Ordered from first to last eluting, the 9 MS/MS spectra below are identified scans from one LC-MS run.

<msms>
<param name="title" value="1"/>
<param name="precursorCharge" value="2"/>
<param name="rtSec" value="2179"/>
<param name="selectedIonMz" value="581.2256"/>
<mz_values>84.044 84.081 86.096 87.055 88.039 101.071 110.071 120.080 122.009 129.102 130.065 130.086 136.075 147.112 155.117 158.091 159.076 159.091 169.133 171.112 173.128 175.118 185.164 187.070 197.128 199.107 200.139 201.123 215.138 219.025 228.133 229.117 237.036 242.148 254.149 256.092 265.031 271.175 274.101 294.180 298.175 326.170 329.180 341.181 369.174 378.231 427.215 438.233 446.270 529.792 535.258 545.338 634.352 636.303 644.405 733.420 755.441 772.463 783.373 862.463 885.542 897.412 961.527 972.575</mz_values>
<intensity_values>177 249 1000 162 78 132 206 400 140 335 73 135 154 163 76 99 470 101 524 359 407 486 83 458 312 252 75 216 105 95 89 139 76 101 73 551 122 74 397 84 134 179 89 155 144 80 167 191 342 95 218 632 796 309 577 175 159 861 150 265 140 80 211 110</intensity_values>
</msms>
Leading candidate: C[+45.9877]DNFTSSWR
Match probability: 0.90
Protein match: Plectin (PLEC, A0A8I3N0L9)
What each peak is: [(175.118, "y1"), (535.258, "y4"), (636.303, "y5"), (783.373, "y6"), (897.412, "y7"), (265.031, "b2"), (158.091, "y1-17"), (122.009, "a1"), (237.036, "a2"), (87.055, "imm N"), (88.039, "imm D"), (120.080, "imm F"), (159.091, "imm W")]
Further peaks fit a co-eluting peptide: TPVEVPVGSFK (2+, m/z 580.32): y1 147.112, b2 199.107, y2 294.180, b3 298.175, b4 427.215, y4 438.233, y6 634.352, y7 733.420, y8 862.463, y9 961.527

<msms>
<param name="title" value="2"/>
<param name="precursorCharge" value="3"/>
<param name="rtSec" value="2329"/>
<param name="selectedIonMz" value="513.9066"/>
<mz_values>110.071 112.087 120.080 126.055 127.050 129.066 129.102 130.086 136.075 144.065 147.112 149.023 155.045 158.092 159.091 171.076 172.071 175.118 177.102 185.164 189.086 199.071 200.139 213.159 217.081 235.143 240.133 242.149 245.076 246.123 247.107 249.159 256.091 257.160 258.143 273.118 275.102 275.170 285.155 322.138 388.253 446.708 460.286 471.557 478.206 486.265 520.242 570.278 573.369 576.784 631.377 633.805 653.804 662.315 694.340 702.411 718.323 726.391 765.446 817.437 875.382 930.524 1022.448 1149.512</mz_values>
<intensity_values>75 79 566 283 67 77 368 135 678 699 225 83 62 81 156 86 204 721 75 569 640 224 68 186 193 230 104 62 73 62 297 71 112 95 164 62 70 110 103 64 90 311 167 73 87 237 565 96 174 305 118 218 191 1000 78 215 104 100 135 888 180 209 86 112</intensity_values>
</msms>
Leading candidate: DTGNLFC[+45.9877]TRPVDR
Match probability: 0.90
What each peak is: [(175.118, "y1"), (486.265, "y4"), (446.708, "y7(2+)"), (520.242, "y8(2+)"), (576.784, "y9(2+)"), (633.805, "y10(2+)"), (662.315, "y11(2+)"), (217.081, "b2"), (158.092, "y1-17"), (273.118, "y2-17"), (726.391, "y6-17"), (875.382, "y7-17"), (1022.448, "y8-17"), (653.804, "y11-17(2+)"), (199.071, "b2-18"), (256.091, "b3-18"), (189.086, "a2"), (172.071, "int(GN)"), (285.155, "int(GNL)"), (112.087, "imm R-17"), (120.080, "imm F")]

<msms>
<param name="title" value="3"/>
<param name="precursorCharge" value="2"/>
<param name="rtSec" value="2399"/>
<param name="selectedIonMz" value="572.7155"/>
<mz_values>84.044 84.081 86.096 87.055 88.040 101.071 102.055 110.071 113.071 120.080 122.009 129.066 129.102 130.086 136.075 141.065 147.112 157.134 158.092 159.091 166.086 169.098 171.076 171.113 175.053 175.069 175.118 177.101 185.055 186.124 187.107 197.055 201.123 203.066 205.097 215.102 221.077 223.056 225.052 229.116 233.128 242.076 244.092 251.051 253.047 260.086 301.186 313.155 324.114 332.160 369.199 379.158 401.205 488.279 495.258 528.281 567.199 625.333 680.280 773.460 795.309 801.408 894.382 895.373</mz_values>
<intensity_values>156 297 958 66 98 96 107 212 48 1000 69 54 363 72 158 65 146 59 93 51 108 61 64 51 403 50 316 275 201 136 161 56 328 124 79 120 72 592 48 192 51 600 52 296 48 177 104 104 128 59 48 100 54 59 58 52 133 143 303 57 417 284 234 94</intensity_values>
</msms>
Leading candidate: TC[+45.9877]VDINEC[+45.9877]R
Match probability: 0.90
Protein match: Fibulin-1 (FBLN1, A0A8P0P8W2)
What each peak is: [(175.118, "y1"), (324.114, "y2"), (567.199, "y4"), (680.280, "y5"), (795.309, "y6"), (894.382, "y7"), (251.051, "b2"), (158.092, "y1-17"), (223.056, "a2"), (84.044, "imm E-18"), (86.096, "imm L/I"), (87.055, "imm N"), (88.040, "imm D"), (102.055, "imm E")]

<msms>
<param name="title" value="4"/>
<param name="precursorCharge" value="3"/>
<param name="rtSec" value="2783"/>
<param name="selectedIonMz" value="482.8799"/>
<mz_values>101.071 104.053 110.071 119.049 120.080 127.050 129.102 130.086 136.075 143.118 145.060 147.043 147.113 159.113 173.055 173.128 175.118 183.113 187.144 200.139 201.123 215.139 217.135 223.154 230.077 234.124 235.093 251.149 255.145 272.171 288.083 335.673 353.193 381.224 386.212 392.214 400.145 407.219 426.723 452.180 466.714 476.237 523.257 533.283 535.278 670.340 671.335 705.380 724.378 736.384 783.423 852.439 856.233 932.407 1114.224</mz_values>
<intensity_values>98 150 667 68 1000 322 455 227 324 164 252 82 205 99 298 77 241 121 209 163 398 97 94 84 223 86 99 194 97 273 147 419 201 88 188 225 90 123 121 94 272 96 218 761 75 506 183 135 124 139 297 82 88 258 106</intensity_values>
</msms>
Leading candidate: DGDNLC[+45.9877]LHFNPR
Match probability: 0.90
What each peak is: [(175.118, "y1"), (272.171, "y2"), (386.212, "y3"), (533.283, "y4"), (670.340, "y5"), (335.673, "y5(2+)"), (783.423, "y6"), (392.214, "y6(2+)"), (466.714, "y7(2+)"), (523.257, "y8(2+)"), (173.055, "b2"), (288.083, "b3"), (255.145, "y2-17"), (145.060, "a2"), (223.154, "int(LH-28)"), (230.077, "int(DN)"), (251.149, "int(LH)"), (400.145, "int(C[+45.9877]LH)"), (110.071, "imm H"), (120.080, "imm F")]

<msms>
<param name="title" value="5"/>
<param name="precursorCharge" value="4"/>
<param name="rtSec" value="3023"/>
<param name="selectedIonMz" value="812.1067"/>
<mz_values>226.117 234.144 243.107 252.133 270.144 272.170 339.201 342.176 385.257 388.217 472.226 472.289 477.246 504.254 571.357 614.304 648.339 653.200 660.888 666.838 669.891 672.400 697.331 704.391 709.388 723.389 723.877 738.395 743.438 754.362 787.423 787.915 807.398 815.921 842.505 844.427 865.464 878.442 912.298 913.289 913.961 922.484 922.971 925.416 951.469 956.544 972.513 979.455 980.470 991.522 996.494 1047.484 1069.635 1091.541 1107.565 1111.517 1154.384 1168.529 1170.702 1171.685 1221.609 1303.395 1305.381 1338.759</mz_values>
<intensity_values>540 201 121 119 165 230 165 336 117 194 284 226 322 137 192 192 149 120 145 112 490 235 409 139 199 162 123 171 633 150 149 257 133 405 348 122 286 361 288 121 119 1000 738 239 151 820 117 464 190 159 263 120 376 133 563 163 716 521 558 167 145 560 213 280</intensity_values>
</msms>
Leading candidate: GGGGSRPQGPQKPQLQGVNVC[+45.9877]GGQC[+45.9877]C[+45.9877]HGWSK
Match probability: 0.90
What each peak is: [(234.144, "y2"), (477.246, "y4"), (614.304, "y5"), (912.298, "y7"), (1154.384, "y10"), (1303.395, "y11"), (925.416, "y25(3+)"), (472.226, "b6"), (697.331, "b8"), (754.362, "b9"), (979.455, "b11"), (1107.565, "b12"), (666.838, "b14(2+)"), (723.389, "b15(2+)"), (787.423, "b16(2+)"), (815.921, "b17(2+)"), (865.464, "b18(2+)"), (922.484, "b19(2+)"), (648.339, "b20(3+)"), (807.398, "b17-17(2+)"), (913.961, "b19-17(2+)"), (951.469, "a11"), (243.107, "int(GGQ)"), (339.201, "int(PQL)")]

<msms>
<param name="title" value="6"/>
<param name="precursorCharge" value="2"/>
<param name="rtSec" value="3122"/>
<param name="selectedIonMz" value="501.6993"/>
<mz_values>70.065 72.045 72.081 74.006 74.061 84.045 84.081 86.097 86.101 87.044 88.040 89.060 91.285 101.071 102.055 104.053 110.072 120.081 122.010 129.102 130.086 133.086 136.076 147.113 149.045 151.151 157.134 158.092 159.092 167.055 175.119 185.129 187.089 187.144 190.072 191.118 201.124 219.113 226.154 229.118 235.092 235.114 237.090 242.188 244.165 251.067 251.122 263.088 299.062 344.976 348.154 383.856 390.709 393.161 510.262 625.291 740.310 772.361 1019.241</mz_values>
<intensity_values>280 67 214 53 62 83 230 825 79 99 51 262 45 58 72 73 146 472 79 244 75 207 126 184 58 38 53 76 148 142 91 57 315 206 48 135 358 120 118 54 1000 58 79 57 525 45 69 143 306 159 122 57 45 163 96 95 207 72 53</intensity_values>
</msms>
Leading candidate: C[+45.9877]LAFEC[+45.9877]PK
Match probability: 0.90
Protein match: Fibulin-1 (FBLN1, A0A8P0P8W2)
What each peak is: [(147.113, "y1"), (244.165, "y2"), (393.161, "y3"), (740.310, "y6"), (263.088, "b2"), (129.102, "y1-18"), (130.086, "y1-17"), (226.154, "y2-18"), (122.010, "a1"), (235.092, "a2"), (157.134, "int(LA-28)"), (185.129, "int(LA)"), (191.118, "int(AF-28)"), (219.113, "int(AF)"), (348.154, "int(AFE)"), (70.065, "imm P"), (84.045, "imm E-18"), (84.081, "imm K-17"), (86.097, "imm L/I"), (102.055, "imm E"), (120.081, "imm F")]

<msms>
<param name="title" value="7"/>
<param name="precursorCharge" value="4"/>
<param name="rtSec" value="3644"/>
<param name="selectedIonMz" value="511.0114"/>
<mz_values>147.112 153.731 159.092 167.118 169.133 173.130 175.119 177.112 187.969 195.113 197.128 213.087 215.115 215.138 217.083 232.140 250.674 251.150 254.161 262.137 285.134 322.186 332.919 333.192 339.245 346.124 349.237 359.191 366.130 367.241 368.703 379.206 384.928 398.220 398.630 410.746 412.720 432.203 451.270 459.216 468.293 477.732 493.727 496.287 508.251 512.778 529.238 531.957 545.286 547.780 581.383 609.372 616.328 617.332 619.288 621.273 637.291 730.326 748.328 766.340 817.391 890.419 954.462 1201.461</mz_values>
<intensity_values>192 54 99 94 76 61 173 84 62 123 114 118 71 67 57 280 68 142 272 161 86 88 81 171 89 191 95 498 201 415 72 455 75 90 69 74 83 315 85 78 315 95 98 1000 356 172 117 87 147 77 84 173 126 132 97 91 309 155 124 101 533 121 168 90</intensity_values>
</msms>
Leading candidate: RPIELSDYIHPVC[+45.9877]LPDK
Match probability: 0.90
Protein match: Prothrombin (F2, P00735)
What each peak is: [(147.112, "y1"), (262.137, "y2"), (359.191, "y3"), (621.273, "y5"), (817.391, "y7"), (954.462, "y8"), (477.732, "y8(2+)"), (254.161, "b2"), (367.241, "b3"), (496.287, "b4"), (609.372, "b5"), (349.237, "b3-18"), (175.119, "b3-18(2+)"), (339.245, "a3"), (468.293, "a4"), (346.124, "int(PVC[+45.9877])"), (366.130, "int(SDY)"), (529.238, "int(DYIH)")]
Further peaks fit a co-eluting peptide: FFHLAFEEEFGR (3+, m/z 510.25): y2 232.140, y3 379.206, b3 432.203, y4 508.251, b4 545.286, y5 637.291, y6 766.340

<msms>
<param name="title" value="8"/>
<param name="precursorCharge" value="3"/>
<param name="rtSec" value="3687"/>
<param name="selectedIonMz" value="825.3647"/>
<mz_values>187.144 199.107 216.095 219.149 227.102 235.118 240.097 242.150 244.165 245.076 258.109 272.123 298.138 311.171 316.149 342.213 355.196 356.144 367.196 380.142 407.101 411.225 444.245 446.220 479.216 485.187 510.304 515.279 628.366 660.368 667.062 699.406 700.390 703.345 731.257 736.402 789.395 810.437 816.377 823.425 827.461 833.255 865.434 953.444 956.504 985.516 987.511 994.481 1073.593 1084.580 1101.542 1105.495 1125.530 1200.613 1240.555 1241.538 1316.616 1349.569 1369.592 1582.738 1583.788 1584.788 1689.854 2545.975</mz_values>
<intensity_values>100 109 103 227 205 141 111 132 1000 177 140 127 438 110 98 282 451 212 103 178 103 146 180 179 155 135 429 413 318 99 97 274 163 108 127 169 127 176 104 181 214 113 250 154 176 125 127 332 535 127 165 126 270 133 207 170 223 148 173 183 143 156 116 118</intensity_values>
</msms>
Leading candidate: KAAAPAPEEEMDEC[+45.9877]EQALAAEPK
Match probability: 0.90
What each peak is: [(244.165, "y2"), (444.245, "y4"), (515.279, "y5"), (628.366, "y6"), (699.406, "y7"), (827.461, "y8"), (956.504, "y9"), (1105.495, "y10"), (1349.569, "y12"), (342.213, "b4"), (510.304, "b6"), (736.402, "b8"), (865.434, "b9"), (994.481, "b10"), (1125.530, "b11"), (1240.555, "b12"), (1369.592, "b13"), (355.196, "y3-18"), (810.437, "y8-17"), (199.107, "int(PE-28)"), (227.102, "int(PE)"), (240.097, "int(EQ-18)"), (245.076, "int(DE)"), (258.109, "int(EQ)"), (272.123, "int(AAE)"), (298.138, "int(APE)"), (311.171, "int(AAAP)"), (356.144, "int(PEE)"), (485.187, "int(PEEE)"), (731.257, "int(PEEEMD)")]

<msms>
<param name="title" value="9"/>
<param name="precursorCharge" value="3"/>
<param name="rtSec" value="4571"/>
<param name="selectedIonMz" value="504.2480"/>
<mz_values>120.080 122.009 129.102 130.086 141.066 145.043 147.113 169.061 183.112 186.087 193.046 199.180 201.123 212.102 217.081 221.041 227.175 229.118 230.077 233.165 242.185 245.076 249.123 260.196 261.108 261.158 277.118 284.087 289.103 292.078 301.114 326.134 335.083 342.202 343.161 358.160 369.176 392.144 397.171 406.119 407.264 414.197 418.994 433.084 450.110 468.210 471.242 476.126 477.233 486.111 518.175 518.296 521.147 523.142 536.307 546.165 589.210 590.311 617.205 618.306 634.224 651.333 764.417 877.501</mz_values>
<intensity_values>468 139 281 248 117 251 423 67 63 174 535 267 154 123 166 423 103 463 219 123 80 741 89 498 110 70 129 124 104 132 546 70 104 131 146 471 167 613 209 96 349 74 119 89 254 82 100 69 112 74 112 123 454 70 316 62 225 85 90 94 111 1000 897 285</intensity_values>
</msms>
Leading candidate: AC[+45.9877]ANDLLIDEFLK
Match probability: 0.90
Protein match: mitogen-activated protein kinase kinase kinase (MAP3K5, A0A8C0M897)
What each peak is: [(147.113, "y1"), (260.196, "y2"), (407.264, "y3"), (536.307, "y4"), (651.333, "y5"), (764.417, "y6"), (877.501, "y7"), (221.041, "b2"), (292.078, "b3"), (406.119, "b4"), (521.147, "b5"), (129.102, "y1-18"), (130.086, "y1-17"), (242.185, "y2-18"), (518.296, "y4-18"), (617.205, "b6-17"), (193.046, "a2"), (186.087, "int(AN)"), (199.180, "int(LL-28)"), (201.123, "int(DL-28)"), (217.081, "int(DE-28)"), (227.175, "int(LL)"), (229.118, "int(DL)"), (230.077, "int(ND)"), (233.165, "int(FL-28)"), (245.076, "int(DE)"), (249.123, "int(EF-28)"), (261.158, "int(FL)"), (277.118, "int(EF)"), (301.114, "int(AND)"), (335.083, "int(C[+45.9877]AN)"), (342.202, "int(DLL)"), (343.161, "int(NDL)"), (358.160, "int(IDE)"), (392.144, "int(DEF)"), (414.197, "int(ANDL)"), (450.110, "int(C[+45.9877]AND)"), (471.242, "int(LIDE)"), (120.080, "imm F")]

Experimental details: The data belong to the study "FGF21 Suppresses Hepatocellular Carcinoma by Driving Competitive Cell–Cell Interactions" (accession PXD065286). Sample: Canis lupus familiaris. Recorded for this sample: strain: MDCK; material: cells; genotype: FLAG-tagged ASK1 stable expression with tetracycline-inducible Scrib shRNA; extract: biotin switch, anti-FLAG immunoprecipitation of ASK1, trypsin digest. The proteins underwent trypsin digestion. Run on Q Exactive.